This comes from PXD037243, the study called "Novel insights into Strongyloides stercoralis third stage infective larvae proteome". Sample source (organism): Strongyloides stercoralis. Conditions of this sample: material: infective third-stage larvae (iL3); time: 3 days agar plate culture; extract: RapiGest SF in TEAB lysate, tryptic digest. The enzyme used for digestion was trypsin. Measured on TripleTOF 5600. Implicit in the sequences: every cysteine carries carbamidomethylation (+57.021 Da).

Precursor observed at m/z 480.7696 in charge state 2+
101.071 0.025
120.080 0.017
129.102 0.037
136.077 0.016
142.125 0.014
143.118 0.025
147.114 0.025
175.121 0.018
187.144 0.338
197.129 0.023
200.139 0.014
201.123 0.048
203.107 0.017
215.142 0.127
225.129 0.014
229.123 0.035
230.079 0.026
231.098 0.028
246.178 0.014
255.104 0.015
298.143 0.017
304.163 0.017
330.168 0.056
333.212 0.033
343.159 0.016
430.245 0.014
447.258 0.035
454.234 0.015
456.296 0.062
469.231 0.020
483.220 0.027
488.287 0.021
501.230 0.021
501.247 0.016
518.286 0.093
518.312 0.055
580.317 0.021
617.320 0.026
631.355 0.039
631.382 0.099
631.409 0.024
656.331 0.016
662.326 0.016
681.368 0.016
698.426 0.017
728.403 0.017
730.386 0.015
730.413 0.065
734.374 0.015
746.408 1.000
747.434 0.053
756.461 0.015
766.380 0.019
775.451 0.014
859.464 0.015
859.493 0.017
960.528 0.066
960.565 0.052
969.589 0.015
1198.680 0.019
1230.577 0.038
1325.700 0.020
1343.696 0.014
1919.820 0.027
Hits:
#1 TIDIANSVK - very strong
Formula: C41H73N11O15
Monoisotopic mass: 959.5288 Da
Mass error: -4.3 ppm
Stretches of unproven order: I4-A5
Peak annotations:
y(1)-18 129.102
y(1) 147.114
a(2) 187.144
b(2)-18 197.129
b(2) 215.142
y(2) 246.178
b(3) 330.168
y(3) 333.212
y(8)^2 430.245
y(4) 447.258
y(6) 631.382
y(7)-18 728.403
y(7) 746.408
y(8) 859.493